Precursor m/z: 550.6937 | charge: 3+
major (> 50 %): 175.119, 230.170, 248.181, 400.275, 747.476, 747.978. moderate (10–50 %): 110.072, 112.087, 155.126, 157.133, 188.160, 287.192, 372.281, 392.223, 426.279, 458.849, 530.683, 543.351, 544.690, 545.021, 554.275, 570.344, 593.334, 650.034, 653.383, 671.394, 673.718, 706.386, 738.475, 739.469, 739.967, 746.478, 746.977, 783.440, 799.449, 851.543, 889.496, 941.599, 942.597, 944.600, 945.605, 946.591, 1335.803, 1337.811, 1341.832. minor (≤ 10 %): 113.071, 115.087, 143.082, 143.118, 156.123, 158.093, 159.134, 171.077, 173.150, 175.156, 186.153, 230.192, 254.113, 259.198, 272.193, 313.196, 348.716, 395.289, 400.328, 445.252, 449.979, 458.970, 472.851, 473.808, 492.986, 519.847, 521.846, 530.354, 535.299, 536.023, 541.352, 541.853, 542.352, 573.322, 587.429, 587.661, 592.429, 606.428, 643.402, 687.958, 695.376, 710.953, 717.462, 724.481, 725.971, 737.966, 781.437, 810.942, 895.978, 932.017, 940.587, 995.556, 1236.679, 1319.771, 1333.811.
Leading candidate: [+229.1629]-K[+229.1629]K[+229.1629]PGIYTR
Probability correct: 0.90
Close rivals: -
PTMs: a TMT 6/10/11-plex tag on the N-terminus, a TMT 6/10/11-plex tag on K1 and a TMT 6/10/11-plex tag on K2
Elemental formula: C68[13C]12H135N16[15N]3O17
Monoisotopic mass: 1649.0597 Da
Backbone bonds with an ion: 5 of 7
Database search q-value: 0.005
Protein match: Complement factor D (CFD, P00746)
Location: 233-240
Protein's organism: Homo sapiens
Stretches of unproven order: P3-I5
Peak identities: 112.087 -> imm(R-NH3), 158.093 -> y1-NH3, 175.119 -> y1, 230.170 -> intact tag, 472.851 -> b2++, 544.690 -> prec-H2O+++, 545.021 -> prec-NH3+++, 587.429 -> b1, 606.428 -> b5++, 687.958 -> b6++, 706.386 -> y6, 738.475 -> b7++

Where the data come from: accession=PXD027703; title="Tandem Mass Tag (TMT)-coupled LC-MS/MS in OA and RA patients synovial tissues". The sample comes from Homo sapiens. Sample details: run type: fraction series; material: synovial tissue; mixed groups: rheumatoid arthritis pools and osteoarthritis pools; extract: high pH reversed-phase peptide fraction. The proteins underwent trypsin digestion. The measurements used Q Exactive as the mass spectrometer and HCD for fragmentation.